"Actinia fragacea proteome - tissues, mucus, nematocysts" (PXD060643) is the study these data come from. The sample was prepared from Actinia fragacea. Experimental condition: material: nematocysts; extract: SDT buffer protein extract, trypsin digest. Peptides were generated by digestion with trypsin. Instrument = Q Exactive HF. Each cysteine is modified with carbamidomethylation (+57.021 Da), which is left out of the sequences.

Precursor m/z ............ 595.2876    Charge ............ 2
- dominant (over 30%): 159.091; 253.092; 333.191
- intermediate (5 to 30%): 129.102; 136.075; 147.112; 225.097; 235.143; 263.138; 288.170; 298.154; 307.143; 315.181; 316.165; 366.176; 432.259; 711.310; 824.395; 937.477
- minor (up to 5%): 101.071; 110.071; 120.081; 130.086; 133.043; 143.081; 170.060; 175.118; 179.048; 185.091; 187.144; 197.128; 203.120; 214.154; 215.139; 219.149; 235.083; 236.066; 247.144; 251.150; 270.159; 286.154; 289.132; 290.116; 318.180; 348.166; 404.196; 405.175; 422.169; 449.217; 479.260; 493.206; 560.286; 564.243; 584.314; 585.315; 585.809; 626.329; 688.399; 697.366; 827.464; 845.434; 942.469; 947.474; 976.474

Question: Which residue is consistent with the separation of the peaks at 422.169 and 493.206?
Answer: A residue mass of 71.037, that of alanine (A), matches the observed gap of 71.037.

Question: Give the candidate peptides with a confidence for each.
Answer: DHLIFAADCK
Reliability: 0.99

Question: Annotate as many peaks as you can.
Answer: 147.112 is y1; 307.143 is y2; 422.169 is y3; 493.206 is y4; 564.243 is y5; 711.310 is y6; 824.395 is y7; 937.477 is y8; 253.092 is b2; 366.176 is b3; 479.260 is b4; 626.329 is b5; 697.366 is b6; 129.102 is y1-H2O; 130.086 is y1-NH3; 289.132 is y2-H2O; 290.116 is y2-NH3; 235.083 is b2-H2O; 348.166 is b3-H2O; 225.097 is a2; 405.175 is int(FAAD); 110.071 is imm H; 120.081 is imm F; 133.043 is imm C(cam)

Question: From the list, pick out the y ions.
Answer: y1, y2, y3, y4, y5, y6, y7 and y8.

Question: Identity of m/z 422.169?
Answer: Peak at m/z 422.169, assigned y3: the last 3 residues (DCK), charge 1+.

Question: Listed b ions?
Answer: b2, b3, b4, b5 and b6.

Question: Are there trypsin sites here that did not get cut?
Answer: No missed sites.